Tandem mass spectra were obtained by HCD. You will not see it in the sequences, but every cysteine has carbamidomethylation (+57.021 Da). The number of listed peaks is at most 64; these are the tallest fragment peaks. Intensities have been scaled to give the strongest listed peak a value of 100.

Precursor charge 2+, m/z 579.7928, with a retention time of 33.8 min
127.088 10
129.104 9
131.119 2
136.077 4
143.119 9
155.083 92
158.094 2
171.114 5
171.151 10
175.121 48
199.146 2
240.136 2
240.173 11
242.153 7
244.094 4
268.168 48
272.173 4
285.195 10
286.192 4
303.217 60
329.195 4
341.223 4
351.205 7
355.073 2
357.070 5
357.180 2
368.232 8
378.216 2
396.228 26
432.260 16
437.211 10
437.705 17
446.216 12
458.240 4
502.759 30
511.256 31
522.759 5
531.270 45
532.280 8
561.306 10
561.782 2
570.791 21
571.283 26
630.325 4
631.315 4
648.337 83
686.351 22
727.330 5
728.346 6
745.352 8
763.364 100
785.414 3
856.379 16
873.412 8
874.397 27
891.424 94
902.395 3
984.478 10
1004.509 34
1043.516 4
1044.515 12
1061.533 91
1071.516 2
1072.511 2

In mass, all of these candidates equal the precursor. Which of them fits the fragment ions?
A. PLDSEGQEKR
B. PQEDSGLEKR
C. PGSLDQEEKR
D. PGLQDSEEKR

Best fit: D

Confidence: 99%
Fragment matches:
763.364 y6
891.424 y7
155.083 b2
1061.533 y9
648.337 y5
303.217 y2
268.168 b3
175.121 y1
531.270 y9 2+
1004.509 y8
511.256 b5
502.759 y8 2+
874.397 y7-NH3
571.283 precursor-NH3 2+
396.228 b4
570.791 precursor-H2O 2+
437.705 y7-NH3 2+
856.379 b8
432.260 y3
446.216 y7 2+
1044.515 y9-NH3
240.173 a3
561.306 y4
127.088 a2
437.211 y7-H2O 2+
984.478 b9
143.119 GL-CO internal
873.412 y7-H2O
368.232 a4
745.352 y6-H2O
242.153 LQ internal
522.759 y9-NH3 2+
727.330 b7
171.114 GL internal
244.094 QD internal
630.325 y5-H2O
286.192 y2-NH3
631.315 y5-NH3
1043.516 y9-H2O
378.216 b4-H2O
357.180 LQD internal
158.094 y1-NH3